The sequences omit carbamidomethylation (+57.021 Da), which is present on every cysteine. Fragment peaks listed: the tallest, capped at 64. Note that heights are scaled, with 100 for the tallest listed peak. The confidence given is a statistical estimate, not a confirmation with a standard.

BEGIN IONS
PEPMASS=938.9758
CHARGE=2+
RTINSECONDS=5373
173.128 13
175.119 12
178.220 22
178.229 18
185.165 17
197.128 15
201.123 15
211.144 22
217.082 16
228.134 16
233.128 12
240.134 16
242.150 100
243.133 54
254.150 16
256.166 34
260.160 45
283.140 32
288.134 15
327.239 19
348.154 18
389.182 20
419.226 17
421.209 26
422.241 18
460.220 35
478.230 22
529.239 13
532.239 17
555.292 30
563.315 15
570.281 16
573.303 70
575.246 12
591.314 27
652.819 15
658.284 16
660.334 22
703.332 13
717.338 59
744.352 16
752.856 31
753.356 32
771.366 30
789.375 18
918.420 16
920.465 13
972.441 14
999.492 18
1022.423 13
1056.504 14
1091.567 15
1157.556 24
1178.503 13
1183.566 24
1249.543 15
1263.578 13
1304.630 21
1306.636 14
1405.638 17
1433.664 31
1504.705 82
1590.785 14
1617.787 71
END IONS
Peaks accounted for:
- 242.150: y2-H2O
- 1504.705: b14
- 1617.787: b15
- 717.338: b13++
- 243.133: y2-NH3
- 260.160: y2
- 256.166: b3
- 753.356: b14++ 13C
- 1433.664: b13
- 752.856: b14++
- 1157.556: b11
- 478.230: int VQYS
- 1304.630: b12
- 999.492: b9
- 348.154: int FEA
- 570.281: b11-H2O++
- 652.819: b12++
- 1056.504: b10
Assignment: VGVVQYSHEGTFEAIQL
Reliability: high
Lower-ranked matches: none close
Modifications: none
Molecular formula: C85H129N21O27
Intensity explained: 44%
Cleavages seen: 8 of 16
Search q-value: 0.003
Protein: Collagen alpha-2(VI) chain (COL6A2, P12110)
Protein positions: 660-676
Specificity: one end was not made by the enzyme

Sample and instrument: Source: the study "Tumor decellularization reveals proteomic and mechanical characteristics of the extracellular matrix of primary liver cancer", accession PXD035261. The sample originates from Homo sapiens. Cleaved with trypsin. Fragmentation by HCD; spectra measured on Orbitrap Fusion Lumos.